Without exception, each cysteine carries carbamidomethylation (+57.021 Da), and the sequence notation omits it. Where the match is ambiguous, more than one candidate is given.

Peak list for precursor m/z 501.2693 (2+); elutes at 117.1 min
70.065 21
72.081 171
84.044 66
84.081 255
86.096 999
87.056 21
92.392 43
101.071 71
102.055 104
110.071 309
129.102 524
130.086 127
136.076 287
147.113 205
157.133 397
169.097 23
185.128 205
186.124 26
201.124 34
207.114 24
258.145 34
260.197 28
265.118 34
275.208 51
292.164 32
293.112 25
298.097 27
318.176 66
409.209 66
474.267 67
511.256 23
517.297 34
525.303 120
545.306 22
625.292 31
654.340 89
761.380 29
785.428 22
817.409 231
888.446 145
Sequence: LAYESYKK
Confidence: 99%
Modifications: none | Molecular formula: C47H72N10O14 | Cleavages seen: 6 of 7 | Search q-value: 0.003 | Observed mass: 1000.524 Da | Stretches of unproven order: S5-Y6
Matched peaks:
ion	m/z
immonium L/I	86.096
y1-18	129.102
a2	157.133
immonium Y	136.076
immonium K-17	84.081
y6	817.409
b2	185.128
y1	147.113
y7	888.446
y1-17	130.086
y4	525.303
immonium E	102.055
y5	654.340
y6(2+)	409.209
immonium E-18	84.044
y2	275.208
internal-YE-28	265.118
internal-YK	292.164
internal-YE	293.112

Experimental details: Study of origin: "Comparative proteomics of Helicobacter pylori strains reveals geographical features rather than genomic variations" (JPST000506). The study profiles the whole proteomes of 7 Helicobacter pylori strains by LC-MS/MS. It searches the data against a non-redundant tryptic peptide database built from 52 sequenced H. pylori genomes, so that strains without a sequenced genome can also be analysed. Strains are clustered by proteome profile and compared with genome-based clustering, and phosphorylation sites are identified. The digesting enzyme was trypsin.